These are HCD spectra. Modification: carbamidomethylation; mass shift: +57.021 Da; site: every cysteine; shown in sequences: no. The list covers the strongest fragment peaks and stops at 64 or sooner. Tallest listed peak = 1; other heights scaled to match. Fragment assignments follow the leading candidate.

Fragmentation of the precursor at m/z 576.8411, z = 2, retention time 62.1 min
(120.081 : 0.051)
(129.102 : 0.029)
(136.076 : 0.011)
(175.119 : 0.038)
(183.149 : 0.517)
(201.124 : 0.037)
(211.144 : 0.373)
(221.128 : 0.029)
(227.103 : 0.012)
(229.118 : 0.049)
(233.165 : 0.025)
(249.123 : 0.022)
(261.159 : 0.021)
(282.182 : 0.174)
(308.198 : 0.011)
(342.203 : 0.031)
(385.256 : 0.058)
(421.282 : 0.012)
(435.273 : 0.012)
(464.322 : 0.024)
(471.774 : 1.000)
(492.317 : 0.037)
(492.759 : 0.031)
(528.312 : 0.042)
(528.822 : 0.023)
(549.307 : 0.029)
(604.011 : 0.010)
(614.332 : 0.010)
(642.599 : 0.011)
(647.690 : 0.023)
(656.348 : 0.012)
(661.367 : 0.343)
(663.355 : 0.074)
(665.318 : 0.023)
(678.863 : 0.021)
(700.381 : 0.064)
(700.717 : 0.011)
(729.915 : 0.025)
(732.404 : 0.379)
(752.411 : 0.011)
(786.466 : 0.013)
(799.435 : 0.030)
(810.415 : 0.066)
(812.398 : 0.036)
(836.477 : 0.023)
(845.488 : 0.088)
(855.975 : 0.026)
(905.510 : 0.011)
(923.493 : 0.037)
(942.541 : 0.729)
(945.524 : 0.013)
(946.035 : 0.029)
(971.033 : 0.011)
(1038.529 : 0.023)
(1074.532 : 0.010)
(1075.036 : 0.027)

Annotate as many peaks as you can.
175.119 -> y1 | 435.273 -> y3 | 661.367 -> y5 | 732.404 -> y6 | 845.488 -> y7 | 942.541 -> y8 | 471.774 -> y8++ | 528.312 -> y9++ | 211.144 -> b2 | 308.198 -> b3 | 421.282 -> b4 | 492.317 -> b5 | 183.149 -> a2 | 464.322 -> a5 | 227.103 -> internal PE | 233.165 -> internal FI-CO | 261.159 -> internal FI | 282.182 -> internal PLA | 120.081 -> immonium F

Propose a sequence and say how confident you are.
PLPLAPEFIR
Assignment confidence: high
Other contenders: none

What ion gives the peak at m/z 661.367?
The ion y5 gives the peak at m/z 661.367; it corresponds to the last 5 residues (PEFIR), charge 1+.